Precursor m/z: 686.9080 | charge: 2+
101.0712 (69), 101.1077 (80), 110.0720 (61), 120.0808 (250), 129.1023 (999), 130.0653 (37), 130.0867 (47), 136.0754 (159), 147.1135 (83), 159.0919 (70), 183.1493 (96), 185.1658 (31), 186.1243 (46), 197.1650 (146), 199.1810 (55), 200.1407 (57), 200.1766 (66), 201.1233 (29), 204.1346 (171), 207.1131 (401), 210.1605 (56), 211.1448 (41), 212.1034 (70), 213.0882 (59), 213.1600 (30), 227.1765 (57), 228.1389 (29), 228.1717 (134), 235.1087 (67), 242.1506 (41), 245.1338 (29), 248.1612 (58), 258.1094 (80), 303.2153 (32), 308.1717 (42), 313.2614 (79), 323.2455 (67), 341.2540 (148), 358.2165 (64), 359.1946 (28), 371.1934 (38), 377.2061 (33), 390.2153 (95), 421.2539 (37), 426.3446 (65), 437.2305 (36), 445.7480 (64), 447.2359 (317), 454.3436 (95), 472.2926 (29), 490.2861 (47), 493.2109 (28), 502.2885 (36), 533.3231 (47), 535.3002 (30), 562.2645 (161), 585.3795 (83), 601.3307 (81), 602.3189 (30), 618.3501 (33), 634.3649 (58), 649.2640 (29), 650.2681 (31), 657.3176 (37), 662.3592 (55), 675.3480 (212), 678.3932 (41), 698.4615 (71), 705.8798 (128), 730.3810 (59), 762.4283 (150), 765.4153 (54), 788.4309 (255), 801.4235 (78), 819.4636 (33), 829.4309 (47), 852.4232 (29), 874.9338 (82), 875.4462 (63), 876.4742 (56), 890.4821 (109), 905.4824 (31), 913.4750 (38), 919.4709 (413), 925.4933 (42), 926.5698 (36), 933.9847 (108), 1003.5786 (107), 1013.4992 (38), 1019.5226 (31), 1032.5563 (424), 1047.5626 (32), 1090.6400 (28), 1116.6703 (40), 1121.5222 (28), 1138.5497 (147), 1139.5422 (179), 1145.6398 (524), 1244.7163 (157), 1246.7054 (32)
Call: KVILMILDGWGK [firm, 99%]
Modifications: none | Chemical formula: C65H109N15O15S | Error: +4.8 ppm | Intensity explained: 55% | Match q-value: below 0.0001 | Organism: Cellulophaga lytica | Measured neutral mass: 1371.801 Da
Marked peaks: 147.1135: y1, 204.1346: y2, 390.2153: y3, 447.2359: y4, 562.2645: y5, 675.3480: y6, 788.4309: y7, 919.4709: y8, 1032.5563: y9, 1145.6398: y10, 1244.7163: y11, 228.1717: b2, 341.2540: b3, 454.3436: b4, 585.3795: b5, 698.4615: b6, 926.5698: b8, 129.1023: y1-H2O, 130.0867: y1-NH3, 186.1243: y2-H2O, 210.1605: b2-H2O, 211.1448: b2-NH3, 323.2455: b3-H2O, 101.1077: a1, 200.1766: a2, 313.2614: a3, 426.3446: a4, 678.3932: precursor-NH3²⁺, 185.1658: int(VI-CO), 199.1810: int(IL-CO), 213.1600: int(VI), 227.1765: int(IL), 245.1338: int(LM), 358.2165: int(ILM), 159.0919: imm. W

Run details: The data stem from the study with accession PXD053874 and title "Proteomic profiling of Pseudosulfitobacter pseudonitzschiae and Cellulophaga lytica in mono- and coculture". The study's record names Cellulophaga lytica and Pseudosulfitobacter pseudonitzschiae. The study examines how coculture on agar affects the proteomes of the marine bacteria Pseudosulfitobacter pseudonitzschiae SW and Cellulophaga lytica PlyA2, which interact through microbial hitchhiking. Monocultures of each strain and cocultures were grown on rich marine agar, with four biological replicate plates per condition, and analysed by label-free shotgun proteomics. Proteins were subjected to digestion with trypsin. Which instrument and fragmentation? Orbitrap Exploris 480 and HCD.